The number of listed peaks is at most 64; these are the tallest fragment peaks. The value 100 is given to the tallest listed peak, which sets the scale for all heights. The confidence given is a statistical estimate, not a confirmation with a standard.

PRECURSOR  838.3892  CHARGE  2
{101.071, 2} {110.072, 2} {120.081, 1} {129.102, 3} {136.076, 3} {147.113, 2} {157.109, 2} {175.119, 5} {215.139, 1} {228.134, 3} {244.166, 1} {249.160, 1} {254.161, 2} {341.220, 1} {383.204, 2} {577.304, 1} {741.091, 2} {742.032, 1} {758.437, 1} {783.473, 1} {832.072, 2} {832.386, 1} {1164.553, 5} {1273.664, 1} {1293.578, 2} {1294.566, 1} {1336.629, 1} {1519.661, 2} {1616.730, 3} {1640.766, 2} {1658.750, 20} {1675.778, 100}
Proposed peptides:
1) RPEPYIMFYGSC[+57.0215]R (fairly high)
Molecular formula: C75H110N20O20S2
Calculated mass: 1674.7647 Da
Error: -0.5 ppm
Bonds covered: 4 of 12
Protein match: C2 domain-containing protein (Tb11.02.1980, Q385X5)
Protein positions: 100-112
Species: Trypanosoma brucei
Fragment matches:
imm F: 120.081
imm Y: 136.076
y1-H2O: 157.109
y1: 175.119
b2: 254.161
b3: 383.204
y10: 1293.578
y12: 1519.661
p: 1675.778

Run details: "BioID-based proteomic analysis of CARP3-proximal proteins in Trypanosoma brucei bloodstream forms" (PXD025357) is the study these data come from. Species sampled: Trypanosoma brucei. Sample details: material: cells; time: bloodstream form. The digestion used trypsin. Measured on Q Exactive. The software merged each recognised isotope cluster into one peak at charge 1.